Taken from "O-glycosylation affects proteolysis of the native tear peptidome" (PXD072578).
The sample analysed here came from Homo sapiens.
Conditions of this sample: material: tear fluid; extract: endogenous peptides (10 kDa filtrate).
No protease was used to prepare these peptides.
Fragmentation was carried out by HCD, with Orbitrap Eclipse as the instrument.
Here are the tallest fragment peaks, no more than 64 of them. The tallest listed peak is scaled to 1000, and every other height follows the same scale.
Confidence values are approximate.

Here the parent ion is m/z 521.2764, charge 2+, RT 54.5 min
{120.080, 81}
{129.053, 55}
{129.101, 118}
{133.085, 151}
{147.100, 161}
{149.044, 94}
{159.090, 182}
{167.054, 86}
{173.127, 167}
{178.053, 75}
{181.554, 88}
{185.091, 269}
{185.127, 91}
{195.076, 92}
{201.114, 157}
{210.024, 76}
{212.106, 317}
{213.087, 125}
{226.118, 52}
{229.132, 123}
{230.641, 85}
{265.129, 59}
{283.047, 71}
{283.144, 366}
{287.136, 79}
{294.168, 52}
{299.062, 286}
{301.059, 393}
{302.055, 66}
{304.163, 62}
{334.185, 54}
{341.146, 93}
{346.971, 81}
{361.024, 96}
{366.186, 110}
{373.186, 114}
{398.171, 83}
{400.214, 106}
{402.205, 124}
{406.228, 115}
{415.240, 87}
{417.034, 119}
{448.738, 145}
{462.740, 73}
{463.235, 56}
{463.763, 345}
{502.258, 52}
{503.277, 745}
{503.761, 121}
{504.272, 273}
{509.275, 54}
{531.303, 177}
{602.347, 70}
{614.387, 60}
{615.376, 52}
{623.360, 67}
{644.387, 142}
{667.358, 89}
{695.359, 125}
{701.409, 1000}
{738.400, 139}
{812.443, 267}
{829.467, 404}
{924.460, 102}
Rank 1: DPQGIRAWV
Confidence: 0.99
Modified residues: none
Formula: C47H72N14O13
Precursor mass error: -2.0 ppm
Backbone bonds with an ion: 8 of 8
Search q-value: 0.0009
Protein match: Lysozyme C (LYZ, P61626)
Position in protein: 120-128
Measured neutral mass: 1040.538 Da
Stretches of unproven order: none
What each peak is: 304.163 = y(2)+ | 531.303 = y(4)+ | 644.387 = y(5)+ | 701.409 = y(6)+ | 829.467 = y(7)+ | 415.240 = y(7)++ | 463.763 = y(8)++ | 213.087 = b(2)+ | 341.146 = b(3)+ | 398.171 = b(4)+ | 667.358 = b(6)+ | 334.185 = b(6)++ | 738.400 = b(7)+ | 924.460 = b(8)+ | 462.740 = b(8)++ | 812.443 = y(7)-NH3+ | 195.076 = b(2)-H2O+ | 185.091 = a(2)+ | 623.360 = int(PQGIRA) | 159.090 = Imm-W